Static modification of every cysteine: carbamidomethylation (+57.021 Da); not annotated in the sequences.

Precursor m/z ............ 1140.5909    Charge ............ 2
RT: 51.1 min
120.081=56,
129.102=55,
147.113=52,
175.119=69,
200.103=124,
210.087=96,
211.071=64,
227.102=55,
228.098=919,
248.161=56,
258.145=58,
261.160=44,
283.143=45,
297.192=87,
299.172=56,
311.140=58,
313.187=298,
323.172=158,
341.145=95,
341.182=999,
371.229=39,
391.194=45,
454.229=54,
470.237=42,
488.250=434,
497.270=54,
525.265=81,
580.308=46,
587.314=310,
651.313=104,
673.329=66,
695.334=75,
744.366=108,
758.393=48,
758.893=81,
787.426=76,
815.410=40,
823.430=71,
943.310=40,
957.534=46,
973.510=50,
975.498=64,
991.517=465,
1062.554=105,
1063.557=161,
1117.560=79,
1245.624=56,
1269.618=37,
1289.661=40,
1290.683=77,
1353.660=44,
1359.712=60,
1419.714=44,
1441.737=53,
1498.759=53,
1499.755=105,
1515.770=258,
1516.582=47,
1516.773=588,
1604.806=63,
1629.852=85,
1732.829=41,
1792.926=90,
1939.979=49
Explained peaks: {"y1": 175.12, "b3": 258.15, "b4": 371.23, "y3": 391.19, "y5": 587.31, "y13-H2O^2": 744.37, "y7": 787.43, "y9": 957.53, "y10": 1117.56, "y11": 1245.62, "y13-CH4SO": 1441.74, "b14-CH4SO": 1516.77, "y14-CH4SO": 1604.81}
Peptide: TVGLLQYM[+15.9949]LQCGLSIPVSER
Certainty: 80%
Other possibilities: TVGLLQYM[+15.9949]LQCGLSIVPSER (confidence 10%)

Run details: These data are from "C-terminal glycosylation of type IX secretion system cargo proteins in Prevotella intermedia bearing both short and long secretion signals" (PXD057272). Organism of origin: Prevotella intermedia ATCC 25611 = DSM 20706. Sample conditions: strain: ATCC 25611; medium: brain-heart infusion and tryptic soy broth with hemin, vitamin K and cysteine; time: 24 h growth. For digestion, trypsin was used. Acquisition was done on Orbitrap Fusion Lumos.